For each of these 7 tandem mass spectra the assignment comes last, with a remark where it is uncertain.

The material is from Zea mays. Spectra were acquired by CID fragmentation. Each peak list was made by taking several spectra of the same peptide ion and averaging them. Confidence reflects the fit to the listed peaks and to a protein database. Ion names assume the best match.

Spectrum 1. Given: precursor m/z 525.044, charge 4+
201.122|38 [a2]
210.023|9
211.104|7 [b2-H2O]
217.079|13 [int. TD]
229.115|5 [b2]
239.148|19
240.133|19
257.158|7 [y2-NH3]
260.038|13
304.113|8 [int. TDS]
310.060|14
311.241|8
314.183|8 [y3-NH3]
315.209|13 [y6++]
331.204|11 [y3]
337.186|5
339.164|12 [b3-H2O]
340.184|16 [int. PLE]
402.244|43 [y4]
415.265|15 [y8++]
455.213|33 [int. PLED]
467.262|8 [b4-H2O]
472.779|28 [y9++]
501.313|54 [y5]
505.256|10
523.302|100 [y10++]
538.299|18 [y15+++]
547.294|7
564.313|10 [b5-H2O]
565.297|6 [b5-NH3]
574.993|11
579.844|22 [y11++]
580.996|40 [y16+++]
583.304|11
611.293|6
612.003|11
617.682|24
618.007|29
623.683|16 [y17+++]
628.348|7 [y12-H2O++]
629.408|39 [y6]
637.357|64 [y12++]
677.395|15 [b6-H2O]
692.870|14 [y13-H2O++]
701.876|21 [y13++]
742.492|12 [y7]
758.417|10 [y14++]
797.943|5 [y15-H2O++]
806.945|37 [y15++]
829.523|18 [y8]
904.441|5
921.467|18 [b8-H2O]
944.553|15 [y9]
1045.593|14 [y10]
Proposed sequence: EVQKPLEDITDSLKVAGVR - firm
Molecular formula: C91H157N25O31

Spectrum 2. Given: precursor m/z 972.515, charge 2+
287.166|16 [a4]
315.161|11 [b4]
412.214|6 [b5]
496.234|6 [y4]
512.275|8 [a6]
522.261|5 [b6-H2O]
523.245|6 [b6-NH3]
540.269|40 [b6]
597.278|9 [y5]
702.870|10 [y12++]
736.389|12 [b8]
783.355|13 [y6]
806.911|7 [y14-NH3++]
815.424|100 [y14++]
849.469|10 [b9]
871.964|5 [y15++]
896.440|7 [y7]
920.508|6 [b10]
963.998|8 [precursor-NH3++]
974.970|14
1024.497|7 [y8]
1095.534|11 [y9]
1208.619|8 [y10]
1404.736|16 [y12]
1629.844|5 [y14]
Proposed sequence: GSGLPQPVLAQIWTYADK - firm
Molecular formula: C90H138N22O26

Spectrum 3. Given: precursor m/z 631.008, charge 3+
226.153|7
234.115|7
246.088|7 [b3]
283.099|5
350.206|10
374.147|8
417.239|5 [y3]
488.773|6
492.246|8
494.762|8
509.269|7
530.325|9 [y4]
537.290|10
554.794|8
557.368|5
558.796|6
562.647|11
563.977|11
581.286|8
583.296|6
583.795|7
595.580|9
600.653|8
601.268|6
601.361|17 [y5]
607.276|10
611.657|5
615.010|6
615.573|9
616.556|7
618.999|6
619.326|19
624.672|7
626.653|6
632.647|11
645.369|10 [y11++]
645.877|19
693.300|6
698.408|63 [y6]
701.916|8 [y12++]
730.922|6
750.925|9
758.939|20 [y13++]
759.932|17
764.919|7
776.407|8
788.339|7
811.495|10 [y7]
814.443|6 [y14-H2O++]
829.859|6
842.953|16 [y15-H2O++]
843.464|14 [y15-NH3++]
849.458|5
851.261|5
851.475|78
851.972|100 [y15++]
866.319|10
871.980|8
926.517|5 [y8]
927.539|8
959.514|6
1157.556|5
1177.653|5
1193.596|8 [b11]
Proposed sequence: GMGQ(deam)NLIIHDLPAILER - tentative; or GMGQN(deam)LIIHDLPAILER - tentative

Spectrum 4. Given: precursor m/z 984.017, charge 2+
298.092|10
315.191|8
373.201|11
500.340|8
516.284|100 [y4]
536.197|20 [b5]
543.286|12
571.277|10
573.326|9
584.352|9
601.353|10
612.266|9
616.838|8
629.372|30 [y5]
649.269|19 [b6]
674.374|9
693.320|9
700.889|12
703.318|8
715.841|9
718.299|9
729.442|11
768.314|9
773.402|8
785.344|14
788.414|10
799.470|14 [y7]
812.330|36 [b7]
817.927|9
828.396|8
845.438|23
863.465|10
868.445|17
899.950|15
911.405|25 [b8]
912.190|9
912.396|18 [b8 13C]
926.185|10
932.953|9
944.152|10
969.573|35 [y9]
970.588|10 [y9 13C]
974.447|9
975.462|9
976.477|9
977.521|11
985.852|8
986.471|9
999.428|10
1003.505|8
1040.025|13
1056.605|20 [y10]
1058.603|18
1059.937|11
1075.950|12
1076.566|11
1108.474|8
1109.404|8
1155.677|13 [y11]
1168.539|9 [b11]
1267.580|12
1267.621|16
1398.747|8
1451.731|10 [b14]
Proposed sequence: GADEYLYVSGIAVLPPFR - good
Molecular formula: C93H139N21O26

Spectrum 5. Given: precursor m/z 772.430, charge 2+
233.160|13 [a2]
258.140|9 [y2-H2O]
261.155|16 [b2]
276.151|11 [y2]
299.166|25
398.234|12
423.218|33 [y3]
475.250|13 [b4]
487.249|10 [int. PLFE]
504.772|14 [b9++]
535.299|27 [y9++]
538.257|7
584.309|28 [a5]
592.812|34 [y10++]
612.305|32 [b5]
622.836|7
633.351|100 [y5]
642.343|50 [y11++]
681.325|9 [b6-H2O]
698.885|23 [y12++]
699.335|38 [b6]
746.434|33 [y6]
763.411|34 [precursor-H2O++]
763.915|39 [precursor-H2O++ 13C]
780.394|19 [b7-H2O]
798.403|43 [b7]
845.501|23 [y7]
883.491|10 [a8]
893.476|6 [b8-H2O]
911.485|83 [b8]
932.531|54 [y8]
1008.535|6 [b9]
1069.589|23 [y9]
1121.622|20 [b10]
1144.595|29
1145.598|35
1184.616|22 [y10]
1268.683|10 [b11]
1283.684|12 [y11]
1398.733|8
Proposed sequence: FLVDHSVLPLFEK - firm
Molecular formula: C75H114N16O19

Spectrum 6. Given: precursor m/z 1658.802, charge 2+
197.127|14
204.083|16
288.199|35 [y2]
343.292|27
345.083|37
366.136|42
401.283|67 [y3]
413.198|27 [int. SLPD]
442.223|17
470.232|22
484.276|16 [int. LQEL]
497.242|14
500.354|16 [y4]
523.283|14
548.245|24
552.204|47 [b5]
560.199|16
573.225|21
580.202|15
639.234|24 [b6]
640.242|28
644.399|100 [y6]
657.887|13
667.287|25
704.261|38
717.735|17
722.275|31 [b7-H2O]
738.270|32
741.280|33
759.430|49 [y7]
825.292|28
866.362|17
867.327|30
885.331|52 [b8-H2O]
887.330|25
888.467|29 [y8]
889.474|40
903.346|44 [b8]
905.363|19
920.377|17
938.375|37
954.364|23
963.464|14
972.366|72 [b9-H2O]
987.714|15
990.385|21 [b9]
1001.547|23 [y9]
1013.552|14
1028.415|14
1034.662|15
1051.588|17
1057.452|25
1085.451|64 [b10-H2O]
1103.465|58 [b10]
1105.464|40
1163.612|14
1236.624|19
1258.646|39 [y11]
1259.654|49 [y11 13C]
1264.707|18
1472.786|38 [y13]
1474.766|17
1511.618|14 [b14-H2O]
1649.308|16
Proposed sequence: FSAMDSTYSLPDN(deam)VAMLTLQELEDGSVLLR - good
Molecular formula: C144H230N34O51S2

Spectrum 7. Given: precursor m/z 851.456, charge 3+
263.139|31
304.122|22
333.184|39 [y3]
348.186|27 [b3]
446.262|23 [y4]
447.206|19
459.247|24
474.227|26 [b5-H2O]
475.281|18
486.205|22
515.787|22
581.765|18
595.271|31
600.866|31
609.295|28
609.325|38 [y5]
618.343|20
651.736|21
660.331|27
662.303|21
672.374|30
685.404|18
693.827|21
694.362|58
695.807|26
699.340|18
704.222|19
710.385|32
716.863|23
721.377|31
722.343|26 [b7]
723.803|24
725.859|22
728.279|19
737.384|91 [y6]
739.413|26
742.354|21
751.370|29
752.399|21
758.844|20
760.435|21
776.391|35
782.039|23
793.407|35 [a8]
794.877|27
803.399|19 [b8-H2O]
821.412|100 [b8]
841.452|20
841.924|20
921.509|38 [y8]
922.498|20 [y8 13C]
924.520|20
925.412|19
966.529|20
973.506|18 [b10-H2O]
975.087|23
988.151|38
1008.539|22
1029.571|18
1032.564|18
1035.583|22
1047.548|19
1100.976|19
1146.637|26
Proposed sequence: FVTSGMVVGLGSGPASALAIQYLGTR - good
Molecular formula: C114H186N30O34S